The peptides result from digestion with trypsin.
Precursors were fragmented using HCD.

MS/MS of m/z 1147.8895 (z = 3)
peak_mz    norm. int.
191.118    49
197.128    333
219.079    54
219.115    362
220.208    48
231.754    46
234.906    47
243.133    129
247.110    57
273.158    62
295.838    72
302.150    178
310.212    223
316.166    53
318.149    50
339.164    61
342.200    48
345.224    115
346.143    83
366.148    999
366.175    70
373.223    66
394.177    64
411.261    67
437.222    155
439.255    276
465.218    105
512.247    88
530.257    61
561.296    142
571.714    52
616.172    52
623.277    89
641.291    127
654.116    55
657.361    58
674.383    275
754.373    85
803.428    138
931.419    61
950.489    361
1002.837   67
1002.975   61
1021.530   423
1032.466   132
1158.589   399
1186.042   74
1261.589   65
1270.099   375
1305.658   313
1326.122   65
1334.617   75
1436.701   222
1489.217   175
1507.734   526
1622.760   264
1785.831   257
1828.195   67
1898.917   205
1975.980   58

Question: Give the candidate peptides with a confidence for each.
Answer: {"FAM(ox)VPVLEPASQQELYDAMFHAFELSEAVR": "confident"}

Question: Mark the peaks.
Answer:
191.118	a2
197.128	int(VP)
219.079	int(AM(ox))
219.115	b2
243.133	int(LE)
247.110	int(M(ox)V)
302.150	b3-CH4SO
310.212	int(PVL)
318.149	int(AM(ox)V)
342.200	int(VLE)
345.224	y3
366.148	b3
437.222	a4
439.255	int(PVLE)
465.218	b4
512.247	int(PASQQ)
561.296	y5
641.291	int(PASQQE)
657.361	y6-NH3
674.383	y6
754.373	y13++
803.428	y7
950.489	y8
1021.530	y9
1158.589	b11
1186.042	y20++
1261.589	y22-NH3++
1270.099	y22++
1305.658	y11
1326.122	y23-NH3++
1334.617	y23++
1436.701	y12
1489.217	y26++
1507.734	y13
1622.760	y14
1785.831	y15
1898.917	y16

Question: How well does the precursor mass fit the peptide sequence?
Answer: The calculated m/z comes out at 1147.8880, for an error of +1.3 ppm.

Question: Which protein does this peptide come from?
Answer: Indolepyruvate oxidoreductase subunit IorA (CT0114, Q8KG54), residues 130 to 159.